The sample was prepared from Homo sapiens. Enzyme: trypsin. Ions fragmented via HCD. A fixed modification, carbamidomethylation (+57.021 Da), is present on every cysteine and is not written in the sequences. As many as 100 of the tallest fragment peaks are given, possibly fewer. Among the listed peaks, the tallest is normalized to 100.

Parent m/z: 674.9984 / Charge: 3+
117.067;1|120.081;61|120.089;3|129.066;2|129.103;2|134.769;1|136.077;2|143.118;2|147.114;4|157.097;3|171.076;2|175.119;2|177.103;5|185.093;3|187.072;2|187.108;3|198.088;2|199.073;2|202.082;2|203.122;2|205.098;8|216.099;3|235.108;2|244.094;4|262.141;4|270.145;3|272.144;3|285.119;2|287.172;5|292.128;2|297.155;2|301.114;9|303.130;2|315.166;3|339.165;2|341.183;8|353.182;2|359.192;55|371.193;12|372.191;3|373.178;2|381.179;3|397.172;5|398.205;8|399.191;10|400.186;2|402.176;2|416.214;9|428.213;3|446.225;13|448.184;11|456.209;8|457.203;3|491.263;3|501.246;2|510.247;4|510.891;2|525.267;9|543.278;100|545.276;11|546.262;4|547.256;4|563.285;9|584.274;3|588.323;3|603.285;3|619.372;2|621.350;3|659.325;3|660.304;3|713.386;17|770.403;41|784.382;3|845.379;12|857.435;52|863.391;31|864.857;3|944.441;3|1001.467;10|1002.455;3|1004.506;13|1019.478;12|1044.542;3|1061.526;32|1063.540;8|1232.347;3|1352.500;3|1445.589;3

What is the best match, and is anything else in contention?
1. QSSIFGGADVGFSGGIPSPDK | 0.99

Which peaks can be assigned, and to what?
- y1, 147.114
- y2, 262.141
- y3, 359.192
- y4, 446.225
- y5, 543.278
- y5 2+, 272.144
- y7, 713.386
- y8, 770.403
- y9, 857.435
- y10, 1004.506
- y11, 1061.526
- b2, 216.099
- b3, 303.130
- b4, 416.214
- b5, 563.285
- b9, 863.391
- b11, 1019.478
- y1-H2O, 129.103
- y3-H2O, 341.183
- y4-H2O, 428.213
- y5-H2O, 525.267
- b2-H2O, 198.088
- b2-NH3, 199.073
- b3-H2O, 285.119
- b4-H2O, 398.205
- b4-NH3, 399.191
- b5-H2O, 545.276
- b5-NH3, 546.262
- b6-NH3, 603.285
- b7-NH3, 660.304
- b9-H2O, 845.379
- b10-H2O, 944.441
- b11-H2O, 1001.467
- b11-NH3, 1002.455
- internal GA, 129.066
- internal VG, 157.097
- internal FG-CO, 177.103
- internal PS, 185.093
- internal AD, 187.072
- internal SGG, 202.082
- internal FG, 205.098
- internal FS, 235.108
- internal GAD, 244.094
- internal GFS, 292.128
- internal GGAD, 301.114
- internal SGGI, 315.166
- internal PSPD, 397.172
- imm. F, 120.081

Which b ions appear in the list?
b2, b3, b4, b5, b9 and b11.

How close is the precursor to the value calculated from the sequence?
The calculated value is m/z 674.9971, and the resulting error is +1.9 ppm.